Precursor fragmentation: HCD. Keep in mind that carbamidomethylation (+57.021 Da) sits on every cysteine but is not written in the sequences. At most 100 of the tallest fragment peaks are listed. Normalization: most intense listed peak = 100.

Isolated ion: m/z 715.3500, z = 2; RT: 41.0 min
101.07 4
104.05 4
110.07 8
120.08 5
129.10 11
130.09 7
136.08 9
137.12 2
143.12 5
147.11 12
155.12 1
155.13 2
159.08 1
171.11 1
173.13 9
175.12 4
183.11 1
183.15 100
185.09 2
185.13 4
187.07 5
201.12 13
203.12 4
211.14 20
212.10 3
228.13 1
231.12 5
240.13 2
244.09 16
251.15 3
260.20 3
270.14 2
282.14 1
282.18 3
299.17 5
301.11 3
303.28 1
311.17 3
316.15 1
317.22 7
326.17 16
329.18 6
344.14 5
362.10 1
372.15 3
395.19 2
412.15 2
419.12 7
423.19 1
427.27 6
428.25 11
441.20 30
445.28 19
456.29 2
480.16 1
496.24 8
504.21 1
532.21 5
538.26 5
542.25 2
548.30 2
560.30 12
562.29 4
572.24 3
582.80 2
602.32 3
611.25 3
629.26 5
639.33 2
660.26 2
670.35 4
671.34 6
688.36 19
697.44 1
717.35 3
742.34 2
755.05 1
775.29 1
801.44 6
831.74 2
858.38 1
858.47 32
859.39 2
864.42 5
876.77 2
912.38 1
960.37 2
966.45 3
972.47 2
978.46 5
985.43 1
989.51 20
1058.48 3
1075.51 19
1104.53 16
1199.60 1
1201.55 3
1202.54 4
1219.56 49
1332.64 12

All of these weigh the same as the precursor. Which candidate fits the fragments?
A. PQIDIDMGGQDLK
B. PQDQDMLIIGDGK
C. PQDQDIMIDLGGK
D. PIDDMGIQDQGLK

Best fit: D
Count of matched b and y ions: 4 for A, 2 for B, 2 for C and 19 for D.

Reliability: confident
Peak assignments:
101.07 → imm Q
104.05 → imm M
129.10 → y1-H2O
130.09 → y1-NH3
143.12 → internal GI-CO
147.11 → y1
171.11 → internal GI
183.15 → a2
211.14 → b2
244.09 → internal QD
260.20 → y2
299.17 → internal GIQ
301.11 → internal DQG
317.22 → y3
326.17 → b3
344.14 → internal IDD
362.10 → internal DDM
372.15 → internal QDQ
419.12 → internal DDMG
423.19 → b4-H2O
427.27 → y4-H2O
428.25 → y4-NH3
441.20 → b4
445.28 → y4
560.30 → y5
572.24 → b5
611.25 → b6-H2O
629.26 → b6
670.35 → y6-H2O
671.34 → y6-NH3
688.36 → y6
742.34 → b7
801.44 → y7
858.47 → y8
985.43 → b9
989.51 → y9
1104.53 → y10
1201.55 → y11-H2O
1202.54 → y11-NH3
1219.56 → y11
1332.64 → y12